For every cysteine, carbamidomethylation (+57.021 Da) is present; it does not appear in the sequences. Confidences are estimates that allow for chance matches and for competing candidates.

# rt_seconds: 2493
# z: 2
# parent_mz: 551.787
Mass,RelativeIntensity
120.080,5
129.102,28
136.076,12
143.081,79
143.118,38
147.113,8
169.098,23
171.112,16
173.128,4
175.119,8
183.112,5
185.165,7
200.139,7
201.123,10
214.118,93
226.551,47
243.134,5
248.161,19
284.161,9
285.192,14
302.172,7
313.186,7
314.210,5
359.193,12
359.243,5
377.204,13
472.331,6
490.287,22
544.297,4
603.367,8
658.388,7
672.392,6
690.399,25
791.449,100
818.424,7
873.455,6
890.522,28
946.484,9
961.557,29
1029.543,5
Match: GVGACADLALR
Estimated confidence: secure
Molecular formula: C45H79N15O15S
Explained intensity: 22%
Bonds covered: 7 of 10
Protein: Uncharacterized protein (FOMPIDRAFT_98264, S8DK41)
Ions assigned:
- 129.102: a_2
- 175.119: y_1
- 214.118: b_3
- 359.243: y_3
- 472.331: y_4
- 658.388: y_6
- 818.424: y_7
- 946.484: y_9

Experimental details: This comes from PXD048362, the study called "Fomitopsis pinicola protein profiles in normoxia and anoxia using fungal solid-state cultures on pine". The sample originates from Fomitopsis pinicola. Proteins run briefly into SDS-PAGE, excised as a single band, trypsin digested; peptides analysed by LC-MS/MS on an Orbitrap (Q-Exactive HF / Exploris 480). Protease used: trypsin. The spectra were recorded on Orbitrap Exploris 480.